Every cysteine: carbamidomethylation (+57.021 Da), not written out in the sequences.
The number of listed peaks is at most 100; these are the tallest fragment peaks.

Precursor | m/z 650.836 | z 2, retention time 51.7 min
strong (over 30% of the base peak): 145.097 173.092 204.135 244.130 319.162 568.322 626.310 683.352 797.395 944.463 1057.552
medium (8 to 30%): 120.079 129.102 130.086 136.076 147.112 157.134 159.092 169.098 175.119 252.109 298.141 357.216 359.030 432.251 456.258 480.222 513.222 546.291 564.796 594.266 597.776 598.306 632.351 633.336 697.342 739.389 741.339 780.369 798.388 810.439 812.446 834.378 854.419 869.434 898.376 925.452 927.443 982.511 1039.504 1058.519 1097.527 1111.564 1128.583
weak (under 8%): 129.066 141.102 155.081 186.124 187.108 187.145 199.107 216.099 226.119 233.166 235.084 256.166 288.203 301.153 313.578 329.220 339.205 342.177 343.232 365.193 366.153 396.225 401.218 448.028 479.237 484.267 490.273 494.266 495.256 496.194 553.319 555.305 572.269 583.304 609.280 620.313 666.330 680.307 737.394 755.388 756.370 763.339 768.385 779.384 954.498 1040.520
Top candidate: TAALFNHNIN[Deamidated]GK
Confidence: near certain, 99%
Molecular formula: C57H89N17O18; Explained intensity: 61%; Bonds covered: 10 of 11; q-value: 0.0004; Protein: Cytosol aminopeptidase (g.22067, A0A1B6F8M8); Neutral mass: 1299.657 Da
Fragment annotation: [(129.102, "y1-H2O"), (130.086, "y1-NH3"), (145.097, "a2"), (147.112, "y1"), (155.081, "b2-H2O"), (173.092, "b2"), (186.124, "y2-H2O"), (187.108, "y2-NH3"), (204.135, "y2"), (226.119, "b3-H2O"), (244.130, "b3"), (252.109, "internal NH"), (256.166, "internal AAL"), (301.153, "y3-H2O"), (319.162, "y3"), (329.220, "a4"), (339.205, "b4-H2O"), (342.177, "y6(2+)"), (357.216, "b4"), (365.193, "internal HNI"), (366.153, "internal NHN"), (432.251, "y4"), (479.237, "internal NHNI"), (480.222, "internal HNIN[Deamidated]"), (513.222, "internal FNHN"), (546.291, "y5"), (564.796, "y10(2+)"), (666.330, "y6-NH3"), (683.352, "y6"), (755.388, "b7"), (780.369, "y7-NH3"), (797.395, "y7"), (869.434, "b8"), (927.443, "y8-NH3"), (944.463, "y8"), (982.511, "b9"), (1040.520, "y9-NH3"), (1057.552, "y9"), (1111.564, "y10-NH3"), (1128.583, "y10")]

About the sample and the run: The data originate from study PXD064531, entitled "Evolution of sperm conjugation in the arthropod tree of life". Sample details: organism: Cuerna striata; material: spermatostyles (pooled from several males); extract: SDS-PAGE gel slice, in-gel tryptic digest; fraction: gel slice 3. Digestion protease: trypsin. The instrument used was Orbitrap Fusion Lumos.